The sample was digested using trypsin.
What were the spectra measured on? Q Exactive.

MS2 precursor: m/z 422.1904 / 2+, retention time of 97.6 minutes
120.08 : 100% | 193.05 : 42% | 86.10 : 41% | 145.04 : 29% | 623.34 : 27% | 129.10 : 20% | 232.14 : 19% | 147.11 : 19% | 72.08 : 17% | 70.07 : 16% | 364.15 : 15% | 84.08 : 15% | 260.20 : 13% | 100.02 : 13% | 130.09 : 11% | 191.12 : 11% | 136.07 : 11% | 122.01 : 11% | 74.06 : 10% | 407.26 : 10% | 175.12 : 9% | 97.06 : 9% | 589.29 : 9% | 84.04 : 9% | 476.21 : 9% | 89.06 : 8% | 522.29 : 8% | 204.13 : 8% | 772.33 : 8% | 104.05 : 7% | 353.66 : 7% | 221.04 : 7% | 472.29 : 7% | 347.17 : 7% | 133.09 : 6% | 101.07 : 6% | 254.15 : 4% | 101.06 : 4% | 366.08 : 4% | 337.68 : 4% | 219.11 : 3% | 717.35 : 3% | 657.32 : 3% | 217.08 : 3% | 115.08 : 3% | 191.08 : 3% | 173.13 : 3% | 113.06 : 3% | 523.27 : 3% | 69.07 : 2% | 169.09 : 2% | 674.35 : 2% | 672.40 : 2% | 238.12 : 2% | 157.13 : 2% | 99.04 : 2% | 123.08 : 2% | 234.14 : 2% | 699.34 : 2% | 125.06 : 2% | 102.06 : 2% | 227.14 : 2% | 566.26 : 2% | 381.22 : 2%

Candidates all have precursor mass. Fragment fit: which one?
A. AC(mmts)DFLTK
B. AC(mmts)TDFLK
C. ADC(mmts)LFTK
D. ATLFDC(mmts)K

B: AC(mmts)TDFLK.

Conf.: 99%
Ions assigned:
y1 147.11
y2 260.20
y3 407.26
y4 522.29
y5 623.34
y6 772.33
b2 221.04
y1-H2O 129.10
y1-NH3 130.09
a2 193.05
int(TD) 217.08
int(TDF) 364.15
int(C(mmts)TD) 366.08
imm. T 74.06
imm. K-NH3 84.08
imm. L/I 86.10
imm. F 120.08